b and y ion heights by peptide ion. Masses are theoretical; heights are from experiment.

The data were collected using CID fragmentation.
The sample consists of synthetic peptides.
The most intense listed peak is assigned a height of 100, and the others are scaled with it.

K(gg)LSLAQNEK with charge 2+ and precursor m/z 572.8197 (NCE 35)
276.155 = 3.0 y(2)
295.151 = 4.0 y(5)²⁺
314.195 = 2.0 b(5)²⁺
356.229 = 28.0 b(2)
390.198 = 13.0 y(3)
395.209 = 2.0 y(7)²⁺
435.246 = 2.0 b(7)²⁺
443.261 = 15.0 b(3)
451.751 = 13.0 y(8)²⁺
499.767 = 7.0 b(8)²⁺
518.257 = 22.0 y(4)
556.345 = 56.0 b(4)
589.294 = 32.0 y(5)
627.382 = 12.0 b(5)
702.378 = 23.0 y(6)
755.441 = 11.0 b(6)
789.410 = 100.0 y(7)
869.484 = 4.0 b(7)
902.494 = 62.0 y(8)
998.527 = 26.0 b(8)

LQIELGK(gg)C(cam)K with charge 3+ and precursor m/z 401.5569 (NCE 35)
242.150 = 27.0 b(2)
275.144 = 4.0 y(3)²⁺
303.655 = 9.0 y(4)²⁺
307.143 = 12.0 y(2)
355.234 = 3.0 b(3)
360.197 = 18.0 y(5)²⁺
424.718 = 8.0 y(6)²⁺
448.764 = 2.0 b(7)²⁺
481.260 = 100.0 y(7)²⁺
484.277 = 12.0 b(4)
545.290 = 33.0 y(8)²⁺
549.281 = 6.0 y(3)
597.361 = 3.0 b(5)
606.303 = 15.0 y(4)
654.382 = 1.0 b(6)
719.387 = 14.0 y(5)
848.429 = 2.0 y(6)

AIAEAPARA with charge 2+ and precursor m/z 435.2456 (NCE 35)
185.128 = 24.0 b(2)
207.627 = 2.0 y(4)²⁺
243.145 = 2.0 y(5)²⁺
246.156 = 2.0 y(2)
256.166 = 18.0 b(3)
307.666 = 6.0 y(6)²⁺
317.193 = 3.0 y(3)
343.185 = 41.0 y(7)²⁺
385.208 = 24.0 b(4)
390.722 = 74.0 b(8)²⁺
399.727 = 54.0 y(8)²⁺
414.246 = 100.0 y(4)
456.245 = 24.0 b(5)
485.283 = 38.0 y(5)
553.298 = 4.0 b(6)
614.326 = 41.0 y(6)
624.335 = 3.0 b(7)
685.363 = 63.0 y(7)
780.436 = 4.0 b(8)
798.447 = 3.0 y(8)

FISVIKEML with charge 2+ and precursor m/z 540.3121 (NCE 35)
261.160 = 31.0 b(2)
263.142 = 3.0 y(2)
348.192 = 6.0 b(3)
392.185 = 1.0 y(3)
409.245 = 2.0 b(7)²⁺
410.236 = 1.0 y(7)²⁺
447.260 = 5.0 b(4)
474.765 = 12.0 b(8)²⁺
520.280 = 11.0 y(4)
560.344 = 5.0 b(5)
633.364 = 23.0 y(5)
688.439 = 3.0 b(6)
732.432 = 8.0 y(6)
817.482 = 7.0 b(7)
819.464 = 100.0 y(7)
948.522 = 20.0 b(8)

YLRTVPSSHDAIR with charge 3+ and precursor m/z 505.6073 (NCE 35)
175.119 = 9.9 y(1)
277.155 = 3.7 b(2)
288.203 = 3.7 y(2)
306.167 = 53.1 y(5)²⁺
317.190 = 2.5 b(5)²⁺
349.683 = 19.8 y(6)²⁺
359.240 = 39.5 y(3)
365.716 = 11.1 b(6)²⁺
393.199 = 3.7 y(7)²⁺
409.232 = 3.7 b(7)²⁺
433.256 = 7.4 b(3)
441.725 = 58.0 y(8)²⁺
452.748 = 2.5 b(8)²⁺
474.267 = 100.0 y(4)
491.259 = 7.4 y(9)²⁺
521.277 = 8.6 b(9)²⁺
534.303 = 3.7 b(4)
578.791 = 38.3 b(10)²⁺
611.326 = 37.0 y(5)
614.309 = 23.5 b(11)²⁺
619.834 = 6.2 y(11)²⁺
633.372 = 62.9 b(5)
670.852 = 8.6 b(12)²⁺
676.376 = 3.7 y(12)²⁺
698.358 = 19.8 y(6)
785.390 = 13.6 y(7)
817.457 = 18.5 b(7)
882.443 = 9.9 y(8)
904.489 = 33.3 b(8)